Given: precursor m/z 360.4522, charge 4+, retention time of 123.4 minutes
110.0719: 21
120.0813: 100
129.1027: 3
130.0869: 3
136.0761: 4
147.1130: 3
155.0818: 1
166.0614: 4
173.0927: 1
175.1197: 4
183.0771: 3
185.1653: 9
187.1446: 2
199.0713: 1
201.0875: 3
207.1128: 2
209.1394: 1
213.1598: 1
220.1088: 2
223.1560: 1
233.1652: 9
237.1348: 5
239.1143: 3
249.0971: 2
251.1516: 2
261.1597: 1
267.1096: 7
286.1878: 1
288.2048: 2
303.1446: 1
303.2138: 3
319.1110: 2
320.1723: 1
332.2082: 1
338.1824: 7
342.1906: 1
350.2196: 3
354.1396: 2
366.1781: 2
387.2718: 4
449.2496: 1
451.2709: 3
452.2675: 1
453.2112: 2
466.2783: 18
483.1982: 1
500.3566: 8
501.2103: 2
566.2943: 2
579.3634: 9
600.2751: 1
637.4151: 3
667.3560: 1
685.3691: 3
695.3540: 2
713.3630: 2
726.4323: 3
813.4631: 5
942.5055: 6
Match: FLVHESFLYRK (confident, 99%)
Modifications: none | Formula: C70H103N17O16 | Theoretical neutral mass: 1437.7769 Da | Matched intensity: 78% | Cleavages seen: 8 of 10 | Source protein: FLYWCH-type zinc finger-containing protein 1 (FLYWCH1, Q4VC44) | Protein positions: 609-619 | Protein's organism: Homo sapiens | Neutral mass: 1437.780 Da
Fragment annotation: 120.0813 = F immonium, 110.0719 = H immonium, 466.2783 = y3, 233.1652 = a2, 185.1653 = int. LV-CO, 579.3634 = y4, 267.1096 = int. HE, 942.5055 = y7, 813.4631 = y6, 237.1348 = int. VH, 136.0761 = Y immonium, 147.1130 = y1, 239.1143 = int. HE-CO, 303.2138 = y2, 130.0869 = y1-NH3, 350.2196 = int. LVH, 685.3691 = a6, 129.1027 = y1-H2O, 726.4323 = y5, 249.0971 = int. HE-H2O, 501.2103 = int. HESF, 366.1781 = int. VHE, 354.1396 = int. HES, 695.3540 = b6-H2O, 713.3630 = b6, 453.2112 = int. VHES, 209.1394 = int. VH-CO, 449.2496 = y3-NH3, 213.1598 = int. LV, 286.1878 = y2-NH3, 261.1597 = b2, 320.1723 = int. YR

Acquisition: The analysed material came from Homo sapiens. Experimental condition: strain: HEK293T; material: cells; method: Q Exactive, data-dependent MS/MS. Protease used: trypsin. The fragmentation method was HCD.